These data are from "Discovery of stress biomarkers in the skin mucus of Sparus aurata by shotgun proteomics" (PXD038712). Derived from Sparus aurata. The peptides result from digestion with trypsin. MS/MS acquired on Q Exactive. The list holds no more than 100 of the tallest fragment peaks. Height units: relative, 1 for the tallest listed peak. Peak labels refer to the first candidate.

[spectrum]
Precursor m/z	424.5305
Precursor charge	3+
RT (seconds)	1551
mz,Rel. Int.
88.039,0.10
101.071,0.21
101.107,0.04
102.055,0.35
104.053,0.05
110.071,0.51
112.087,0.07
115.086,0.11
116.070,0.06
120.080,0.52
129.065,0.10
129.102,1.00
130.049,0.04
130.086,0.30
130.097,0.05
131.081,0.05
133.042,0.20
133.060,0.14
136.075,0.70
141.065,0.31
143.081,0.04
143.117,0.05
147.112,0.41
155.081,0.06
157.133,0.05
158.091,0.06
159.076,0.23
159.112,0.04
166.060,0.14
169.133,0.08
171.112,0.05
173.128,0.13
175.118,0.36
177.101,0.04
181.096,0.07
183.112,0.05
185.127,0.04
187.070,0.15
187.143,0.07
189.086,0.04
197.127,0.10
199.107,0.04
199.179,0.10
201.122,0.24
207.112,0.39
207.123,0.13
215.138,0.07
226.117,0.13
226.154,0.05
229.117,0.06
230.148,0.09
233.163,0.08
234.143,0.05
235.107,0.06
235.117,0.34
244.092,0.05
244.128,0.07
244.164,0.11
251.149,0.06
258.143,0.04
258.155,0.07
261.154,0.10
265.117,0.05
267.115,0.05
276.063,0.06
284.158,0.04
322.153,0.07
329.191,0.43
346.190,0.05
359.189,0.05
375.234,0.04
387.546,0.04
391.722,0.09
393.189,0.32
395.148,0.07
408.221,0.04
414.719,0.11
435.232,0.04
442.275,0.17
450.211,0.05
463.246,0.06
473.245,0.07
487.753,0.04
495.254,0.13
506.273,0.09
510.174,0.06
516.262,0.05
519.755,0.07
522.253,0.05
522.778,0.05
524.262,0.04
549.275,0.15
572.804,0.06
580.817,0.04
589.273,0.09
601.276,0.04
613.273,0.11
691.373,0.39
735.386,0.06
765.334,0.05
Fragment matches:
* 147.11 = y1 +K
* 261.15 = y2 +N
* 131.08 = y2^2+
* 408.22 = y3 +F
* 495.25 = y4 +S
* 691.37 = y6 +PV
* 346.19 = y6^2+
* 414.72 = y7^2+ +H
* 463.25 = y8^2+ +P
* 187.07 = b2 +AD
* 129.10 = y1-H2O
* 130.09 = y1-NH3
* 244.13 = y2-NH3
* 159.08 = a2
* 284.16 = int PVS
* 395.15 = int C[Carbamidomethyl]PH
* 510.17 = int DC[Carbamidomethyl]PH
* 88.04 = immonium D
* 101.11 = immonium K
* 110.07 = immonium H
* 120.08 = immonium F
* 133.04 = immonium C(cam)
Match: ADC[Carbamidomethyl]PHPVSFNK
Conf.: 90%
Also possible: none
Molecular formula: C55H82N16O17S; Error: -5.3 ppm; Share of listed intensity explained: 36%; Bond coverage: 8 of 10; Protein's organism: Sparus aurata